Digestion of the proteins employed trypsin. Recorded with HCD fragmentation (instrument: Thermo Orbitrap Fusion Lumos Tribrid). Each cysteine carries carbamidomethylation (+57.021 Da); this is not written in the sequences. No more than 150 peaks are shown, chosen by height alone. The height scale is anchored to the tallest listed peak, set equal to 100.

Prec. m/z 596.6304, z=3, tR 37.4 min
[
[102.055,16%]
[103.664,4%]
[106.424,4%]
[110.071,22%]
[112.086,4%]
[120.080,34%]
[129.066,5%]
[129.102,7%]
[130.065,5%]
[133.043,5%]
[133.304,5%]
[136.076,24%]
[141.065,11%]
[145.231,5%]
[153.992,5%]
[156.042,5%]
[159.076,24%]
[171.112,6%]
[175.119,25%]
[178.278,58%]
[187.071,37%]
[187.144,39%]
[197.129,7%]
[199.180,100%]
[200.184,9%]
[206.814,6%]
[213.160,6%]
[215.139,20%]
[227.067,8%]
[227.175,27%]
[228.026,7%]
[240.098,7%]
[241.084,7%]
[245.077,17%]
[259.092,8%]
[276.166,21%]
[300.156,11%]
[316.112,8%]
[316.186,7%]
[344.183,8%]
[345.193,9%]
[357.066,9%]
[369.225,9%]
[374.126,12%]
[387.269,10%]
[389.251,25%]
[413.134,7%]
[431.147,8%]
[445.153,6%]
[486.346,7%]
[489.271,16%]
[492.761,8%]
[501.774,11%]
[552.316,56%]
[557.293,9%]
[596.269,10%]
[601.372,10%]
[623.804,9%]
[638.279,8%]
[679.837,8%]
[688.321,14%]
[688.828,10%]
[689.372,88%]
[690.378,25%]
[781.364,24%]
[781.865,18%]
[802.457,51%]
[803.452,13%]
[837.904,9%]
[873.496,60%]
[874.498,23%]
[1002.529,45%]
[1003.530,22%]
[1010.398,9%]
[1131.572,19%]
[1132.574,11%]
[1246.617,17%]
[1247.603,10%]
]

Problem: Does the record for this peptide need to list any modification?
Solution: No, there is none to report.

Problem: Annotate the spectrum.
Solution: immonium E at 102.055, immonium H at 110.071, immonium R-17 at 112.086, immonium Y at 136.076, internal GE-28 at 159.076, internal LG at 171.112, y1 at 175.119, internal GE at 187.071, internal LT-28 at 187.144, internal LT-18 at 197.129, a2 at 199.180, a2 M+1 at 200.184, internal LT at 215.139, internal ED-18 at 227.067, b2 at 227.175, internal EE-18 at 241.084, internal ED at 245.077, internal EE at 259.092, y2 at 276.166, internal LGE at 300.156, internal GEE at 316.112, y5(2+) at 345.193, y3 at 389.251, internal DEEA at 445.153, y8-18(2+) at 492.761, y8(2+) at 501.774, y4 at 552.316, y9-18(2+) at 557.293, y10(2+) at 623.804, y11(2+) at 688.321, y11(2+) M+1 at 688.828, y5 at 689.372, y5 M+1 at 690.378, y13(2+) at 781.364, y13(2+) M+1 at 781.865, y6 at 802.457, y14(2+) at 837.904, y7 at 873.496, y7 M+1 at 874.498, y8 at 1002.529, y8 M+1 at 1003.530, y9 at 1131.572, y9 M+1 at 1132.574, y10 at 1246.617

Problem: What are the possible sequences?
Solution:
1) LLGEEDEEALHYLTR [99%]

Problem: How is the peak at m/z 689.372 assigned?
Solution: That peak, m/z 689.372, is y5: the last 5 residues (HYLTR), charge 1+.

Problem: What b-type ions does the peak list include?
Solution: b2.

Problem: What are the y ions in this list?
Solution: y1, y2, y3, y4, y5, y6, y7, y8, y9, y10, y11, y13 and y14.